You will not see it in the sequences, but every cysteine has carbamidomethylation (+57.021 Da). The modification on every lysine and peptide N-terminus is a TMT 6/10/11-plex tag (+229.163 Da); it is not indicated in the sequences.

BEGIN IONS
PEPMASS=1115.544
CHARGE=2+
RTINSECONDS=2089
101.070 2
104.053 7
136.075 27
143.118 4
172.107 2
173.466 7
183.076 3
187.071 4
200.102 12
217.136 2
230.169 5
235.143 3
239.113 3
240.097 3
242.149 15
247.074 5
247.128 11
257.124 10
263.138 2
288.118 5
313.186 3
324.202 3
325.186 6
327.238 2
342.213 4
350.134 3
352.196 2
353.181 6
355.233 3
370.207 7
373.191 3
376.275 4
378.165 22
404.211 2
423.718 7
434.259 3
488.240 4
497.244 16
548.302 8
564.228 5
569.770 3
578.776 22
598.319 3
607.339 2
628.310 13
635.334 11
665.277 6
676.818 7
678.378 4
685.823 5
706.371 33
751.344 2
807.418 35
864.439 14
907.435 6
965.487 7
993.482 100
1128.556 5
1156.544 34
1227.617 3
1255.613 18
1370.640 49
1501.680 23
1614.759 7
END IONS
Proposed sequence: GFNSATGEYVDMIQAGILD
Confidence in the match: 0.99
Monoisotopic mass: 2229.0826 Da
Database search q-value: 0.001
Precursor neutral mass: 2229.073 Da
Peptide ends: one end was not made by the enzyme
Peak identities:
101.070 imm(Q)
104.053 imm(M)
136.075 imm(Y)
172.107 internal QA-CO
187.071 internal GE
200.102 internal QA
230.169 tag ion
235.143 internal YV-CO
242.149 internal IQ
247.074 internal DM
247.128 y(2)
257.124 internal QAG
263.138 internal YV
288.118 internal TGE
313.186 internal IQA
350.134 internal GEY
355.233 internal AGIL
370.207 internal IQAG
373.191 internal MIQ
378.165 internal YVD
434.259 b(2)
548.302 b(3)
598.319 y(6)-H2O
607.339 a(4)
635.334 b(4)
678.378 a(5)
706.371 b(5)
807.418 b(6)
864.439 b(7)
965.487 a(8)
993.482 b(8)
1128.556 a(9)
1156.544 b(9)
1227.617 a(10)
1255.613 b(10)
1370.640 b(11)
1501.680 b(12)
1614.759 b(13)

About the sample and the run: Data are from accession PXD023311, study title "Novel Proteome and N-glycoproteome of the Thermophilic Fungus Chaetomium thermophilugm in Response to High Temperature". Material from Thermochaetoides thermophila was analysed. Sample details: strain: CGMCC 3.17990; material: mycelium; medium: CCM medium; time: 3 days growth; temperature: 30, 50 and 55 °C mixed in one TMT set; fraction: 13. Digestion of the proteins employed trypsin. The peptide ions were fragmented by HCD; the mass spectrometer was Q Exactive Plus.